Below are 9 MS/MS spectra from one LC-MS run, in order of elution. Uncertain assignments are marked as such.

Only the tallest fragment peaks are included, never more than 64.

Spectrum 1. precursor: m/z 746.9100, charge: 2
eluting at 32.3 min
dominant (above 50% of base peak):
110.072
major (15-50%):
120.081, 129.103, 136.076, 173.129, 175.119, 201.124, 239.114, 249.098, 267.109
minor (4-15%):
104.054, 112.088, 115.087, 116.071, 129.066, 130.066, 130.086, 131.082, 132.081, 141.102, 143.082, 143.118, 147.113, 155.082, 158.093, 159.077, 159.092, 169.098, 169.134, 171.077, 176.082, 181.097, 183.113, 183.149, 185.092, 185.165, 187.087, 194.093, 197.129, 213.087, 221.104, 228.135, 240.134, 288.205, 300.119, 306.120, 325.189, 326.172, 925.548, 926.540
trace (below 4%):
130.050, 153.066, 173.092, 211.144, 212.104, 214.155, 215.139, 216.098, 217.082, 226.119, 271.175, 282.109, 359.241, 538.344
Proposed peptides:
* HETSLPVQLEALR - 90%
PTMs: none; Molecular formula: C65H109N19O21; Bonds covered: 5 of 12; Order not shown by the fragments: H1-E2, T3-L5, P6-E10
Peak annotations:
- H immonium, 110.07
- R-NH3 immonium, 112.09
- y1-NH3, 158.09
- y1, 175.12
- a2, 239.11
- b2-H2O, 249.10
- b2, 267.11
- y2-NH3, 271.18
- y2, 288.21
- internal PVQ, 325.19
- y3, 359.24
- y8, 925.55

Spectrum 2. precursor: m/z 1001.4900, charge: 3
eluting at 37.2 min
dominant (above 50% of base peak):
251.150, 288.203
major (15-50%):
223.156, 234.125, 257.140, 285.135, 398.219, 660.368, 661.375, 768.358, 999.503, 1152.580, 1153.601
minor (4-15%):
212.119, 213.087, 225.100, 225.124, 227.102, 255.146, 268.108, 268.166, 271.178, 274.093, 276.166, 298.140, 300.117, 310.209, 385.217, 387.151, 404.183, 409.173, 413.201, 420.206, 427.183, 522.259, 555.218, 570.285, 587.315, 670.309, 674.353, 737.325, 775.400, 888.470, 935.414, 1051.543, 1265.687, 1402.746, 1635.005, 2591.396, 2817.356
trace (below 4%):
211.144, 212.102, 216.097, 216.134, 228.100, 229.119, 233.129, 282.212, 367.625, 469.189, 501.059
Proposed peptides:
* IHFHSDSQISDQGFHITYLTSPSDLR isolated at M+1 - 90%
PTMs: none; Molecular formula: C133H197N37O43; Bonds covered: 12 of 25; Order not shown by the fragments: I1-H2, H4-D6, S7-F14, P22-D24, L25-R26
Peak annotations:
- internal SQ, 216.10
- a2, 223.16
- internal HS, 225.10
- internal DL, 229.12
- b2, 251.15
- internal HF-CO, 257.14
- y2-NH3, 271.18
- internal HF, 285.14
- y2, 288.20
- internal PSD, 300.12
- y3-H2O, 385.22
- internal SPSD, 387.15
- b3, 398.22
- internal PSDL, 413.20
- y5-NH3, 570.29
- y5, 587.32
- y6, 674.35
- b6, 737.33
- y7, 775.40
- y8, 888.47
- b8-NH3, 935.41
- y9, 1051.54
- y10, 1152.58
- y11, 1265.69
- y12, 1402.75

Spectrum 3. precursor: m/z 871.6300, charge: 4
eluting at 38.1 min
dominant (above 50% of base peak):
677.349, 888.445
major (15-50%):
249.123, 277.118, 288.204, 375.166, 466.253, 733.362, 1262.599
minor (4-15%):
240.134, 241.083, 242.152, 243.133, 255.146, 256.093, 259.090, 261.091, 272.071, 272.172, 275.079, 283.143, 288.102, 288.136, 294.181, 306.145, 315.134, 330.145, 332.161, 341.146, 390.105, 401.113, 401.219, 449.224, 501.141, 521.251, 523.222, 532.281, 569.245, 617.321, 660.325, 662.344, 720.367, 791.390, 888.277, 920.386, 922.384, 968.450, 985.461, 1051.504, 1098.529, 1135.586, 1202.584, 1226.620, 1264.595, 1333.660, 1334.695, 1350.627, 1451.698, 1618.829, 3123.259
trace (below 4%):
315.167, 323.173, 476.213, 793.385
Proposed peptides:
* FESSMEEC[Carbamidomethyl]GGDLQGSIGTFTSPNYPNPNPHGR isolated at M+1 - 30%
* FESSMEEC[Carbamidomethyl]GGDLQ[Deamidated]GSIGTFTSPNYPNPNPHGR - 25%
* FESSMEEC[Carbamidomethyl]GGDLQGSIGTFTSPN[Deamidated]YPNPNPHGR - 5%
Peak annotations for the leading candidate:
- internal EE-H2O, 241.08
- internal LQ, 242.15
- a2, 249.12
- internal EE, 259.09
- internal ME, 261.09
- internal C[Carbamidomethyl]GG, 275.08
- b2, 277.12
- internal GTF-H2O, 288.14
- internal GTF, 306.15
- internal GSIG, 315.17
- internal PNY, 375.17
- internal C[Carbamidomethyl]GGD, 390.11
- y4-NH3, 449.22
- y4, 466.25
- y6-NH3, 660.33
- y6, 677.35
- y7, 791.39
- y8, 888.45
- y9, 1051.50
- y11, 1262.60

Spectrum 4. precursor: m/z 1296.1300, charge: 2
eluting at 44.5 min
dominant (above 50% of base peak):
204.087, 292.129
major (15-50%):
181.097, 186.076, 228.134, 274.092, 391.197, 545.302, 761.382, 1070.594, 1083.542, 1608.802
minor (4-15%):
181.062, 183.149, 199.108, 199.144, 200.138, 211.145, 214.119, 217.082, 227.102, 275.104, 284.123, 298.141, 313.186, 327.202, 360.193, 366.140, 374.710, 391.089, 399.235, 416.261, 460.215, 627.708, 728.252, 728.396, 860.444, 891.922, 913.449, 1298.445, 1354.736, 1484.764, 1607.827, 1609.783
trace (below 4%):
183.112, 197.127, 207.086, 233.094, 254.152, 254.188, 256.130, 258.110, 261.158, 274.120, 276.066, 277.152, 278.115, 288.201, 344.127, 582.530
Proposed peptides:
* YQVVNIC[Carbamidomethyl]DDEGLNPIVSEEQIR isolated at M+1 - 90%
PTMs: carbamidomethylation on C7; Molecular formula: C110H176N30O40S; Bonds covered: 9 of 21; Order not shown by the fragments: Y1-Q2, V4-E10, G11-N13, P14-I15, S17-E18, I21-R22
Peak annotations:
- b2-H2O, 274.12
- b2-NH3, 275.10
- y2, 288.20
- b2, 292.13
- internal VVN, 313.19
- internal QVV, 327.20
- internal C[Carbamidomethyl]DD, 391.09
- b3, 391.20
- y3-NH3, 399.24
- y3, 416.26
- y4, 545.30
- y6, 761.38
- y7, 860.44
- y9, 1070.59
- y12, 1354.74

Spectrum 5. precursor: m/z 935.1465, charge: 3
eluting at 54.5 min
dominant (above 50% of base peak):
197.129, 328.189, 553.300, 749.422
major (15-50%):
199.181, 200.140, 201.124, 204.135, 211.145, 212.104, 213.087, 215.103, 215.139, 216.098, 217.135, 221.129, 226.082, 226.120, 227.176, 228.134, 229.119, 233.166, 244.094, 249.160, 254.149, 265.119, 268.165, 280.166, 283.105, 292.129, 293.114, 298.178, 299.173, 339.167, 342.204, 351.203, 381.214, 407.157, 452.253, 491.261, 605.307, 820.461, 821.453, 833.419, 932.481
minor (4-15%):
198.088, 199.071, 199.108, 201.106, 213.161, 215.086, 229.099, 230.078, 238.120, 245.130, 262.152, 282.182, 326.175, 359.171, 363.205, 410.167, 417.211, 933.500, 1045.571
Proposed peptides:
* VDLIYQNTTAMTIYENLAPVTTFGK - 90%
PTMs: none; Molecular formula: C127H199N29O40S; Bonds covered: 8 of 24; Order not shown by the fragments: V1-D2, I4-L17, P19-V20, G24-K25
Peak annotations:
- y2, 204.14
- b2, 215.10
- internal APV, 268.17
- internal PVT-H2O, 280.17
- internal LAP, 282.18
- internal PVT, 298.18
- internal NLA, 299.17
- b3, 328.19
- internal DLI, 342.20
- y3, 351.20
- internal YEN, 407.16
- y4, 452.25
- y5, 553.30
- y7, 749.42
- y8, 820.46

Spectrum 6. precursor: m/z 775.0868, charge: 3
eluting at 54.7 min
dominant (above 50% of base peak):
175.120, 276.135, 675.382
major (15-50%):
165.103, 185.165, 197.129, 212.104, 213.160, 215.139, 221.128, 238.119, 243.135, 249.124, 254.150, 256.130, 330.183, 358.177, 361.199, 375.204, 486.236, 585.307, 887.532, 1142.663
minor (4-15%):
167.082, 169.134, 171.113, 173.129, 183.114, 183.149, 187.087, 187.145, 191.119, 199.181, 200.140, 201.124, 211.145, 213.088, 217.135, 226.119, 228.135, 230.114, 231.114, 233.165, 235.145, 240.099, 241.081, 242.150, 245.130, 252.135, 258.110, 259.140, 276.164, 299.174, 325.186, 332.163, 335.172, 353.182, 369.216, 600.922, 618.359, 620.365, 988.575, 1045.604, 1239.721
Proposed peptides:
* [Gln->pyro-Glu]-QVFQVLEEQPPGTLVGTIQTR - 90%
PTMs: cyclisation to pyroglutamate on the N-terminus; Molecular formula: C104H167N27O33; Bonds covered: 12 of 20; Order not shown by the fragments: Q1-F3, L6-Q9, L14-V15, T17-Q19
Peak annotations:
- y1, 175.12
- a2, 183.11
- internal PGT-H2O, 238.12
- internal PPG, 252.14
- internal PGT, 256.13
- y2-NH3, 259.14
- y2, 276.16
- a3, 330.18
- internal PPGT, 353.18
- b3, 358.18
- internal PGTL, 369.22
- internal VFQ, 375.20
- b4, 486.24
- b5, 585.31
- y5, 618.36
- y12²⁺, 620.37
- y6, 675.38
- y8, 887.53
- y9, 988.58
- y10, 1045.60
- y11, 1142.66
- y12, 1239.72

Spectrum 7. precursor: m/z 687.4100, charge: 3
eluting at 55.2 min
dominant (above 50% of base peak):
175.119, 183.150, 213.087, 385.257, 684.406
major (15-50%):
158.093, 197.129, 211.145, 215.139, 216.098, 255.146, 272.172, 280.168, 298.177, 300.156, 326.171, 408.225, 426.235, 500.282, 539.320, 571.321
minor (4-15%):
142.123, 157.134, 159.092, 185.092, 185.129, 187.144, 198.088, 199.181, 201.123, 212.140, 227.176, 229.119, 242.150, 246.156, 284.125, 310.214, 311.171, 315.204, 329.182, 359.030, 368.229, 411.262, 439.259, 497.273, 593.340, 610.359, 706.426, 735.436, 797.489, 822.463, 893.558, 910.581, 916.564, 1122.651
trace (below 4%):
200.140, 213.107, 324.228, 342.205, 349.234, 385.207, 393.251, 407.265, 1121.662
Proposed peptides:
* LTIPISQIAPDLILADLPR isolated at M+1 - 90%
PTMs: none; Molecular formula: C95H163N23O27; Bonds covered: 10 of 18; Order not shown by the fragments: L1-T2, I3-A9, P10-D11
Peak annotations:
- internal IA-CO, 157.13
- y1-NH3, 158.09
- y1, 175.12
- internal IP-CO, 183.15
- internal PD-CO, 185.09
- internal IA, 185.13
- a2, 187.14
- b2-H2O, 197.13
- internal SQ-H2O, 198.09
- internal LI-CO, 199.18
- internal IS, 201.12
- internal IP, 211.15
- internal PD, 213.09
- b2, 215.14
- internal SQ, 216.10
- internal LI, 227.18
- internal DL, 229.12
- internal QI, 242.15
- y2-NH3, 255.15
- y2, 272.17
- internal PIS-H2O, 280.17
- internal APD, 284.13
- internal PIS, 298.18
- internal LAD, 300.16
- b3-H2O, 310.21
- internal ISQ-H2O, 311.17
- internal IPI, 324.23
- internal PDL, 326.17
- internal ISQ, 329.18
- internal DLI, 342.21
- y3-NH3, 368.23
- y3, 385.26
- b4-H2O, 407.27
- internal IPIS, 411.26
- internal PISQ, 426.24
- internal PDLI, 439.26
- y4, 500.28
- internal PISQI, 539.32
- y5, 571.32
- internal PISQIA, 610.36
- y6, 684.41
- b7-H2O, 735.44
- y7, 797.49
- y8, 910.58
- y10, 1122.65

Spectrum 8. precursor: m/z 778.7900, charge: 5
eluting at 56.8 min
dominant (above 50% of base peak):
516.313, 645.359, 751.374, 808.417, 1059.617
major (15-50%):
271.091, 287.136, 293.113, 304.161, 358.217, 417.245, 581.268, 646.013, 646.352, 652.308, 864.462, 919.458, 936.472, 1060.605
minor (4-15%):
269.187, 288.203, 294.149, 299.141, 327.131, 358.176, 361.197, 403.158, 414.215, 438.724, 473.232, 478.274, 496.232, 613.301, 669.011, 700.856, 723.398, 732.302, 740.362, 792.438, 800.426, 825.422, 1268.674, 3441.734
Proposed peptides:
* MILVHQLSHPWGIAVHDSFLYYTDEQYEVIER isolated at M+1 - 90%
PTMs: none; Molecular formula: C180H262N44O51S; Bonds covered: 8 of 31; Order not shown by the fragments: M1-L3, V4-A14, V15-E25, E31-R32
Peak annotations:
- y2-NH3, 287.14
- internal YE, 293.11
- internal YY-CO, 299.14
- y2, 304.16
- internal YY, 327.13
- b3, 358.22
- y3, 417.25
- internal LVHQ, 478.27
- y4, 516.31
- y5, 645.36
- b14²⁺, 792.44
- y6, 808.42
- y7-NH3, 919.46
- y7, 936.47

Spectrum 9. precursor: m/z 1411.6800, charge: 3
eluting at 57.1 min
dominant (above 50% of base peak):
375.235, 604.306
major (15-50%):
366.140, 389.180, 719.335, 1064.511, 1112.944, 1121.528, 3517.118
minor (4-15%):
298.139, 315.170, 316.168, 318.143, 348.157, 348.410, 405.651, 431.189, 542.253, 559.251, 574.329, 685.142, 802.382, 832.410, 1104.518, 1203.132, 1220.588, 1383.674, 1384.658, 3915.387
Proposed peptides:
* MALFQTPSYTQPYQGSSVTLSTEAFLYVGTMLDGGDLSR isolated at M+1 - 55%
Peak annotations:
- b3, 316.17
- internal PSY, 348.16
- y3, 375.24
- internal QPY, 389.18
- y6, 604.31
- y7, 719.34
- y8, 832.41
- y10, 1064.51
- y11-NH3, 1104.52
- y11, 1121.53
- y12, 1220.59
- y13, 1383.67

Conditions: Biological source: Homo sapiens. The sample: material: urinary exosomes. Protease used: trypsin. Precursor fragmentation: HCD.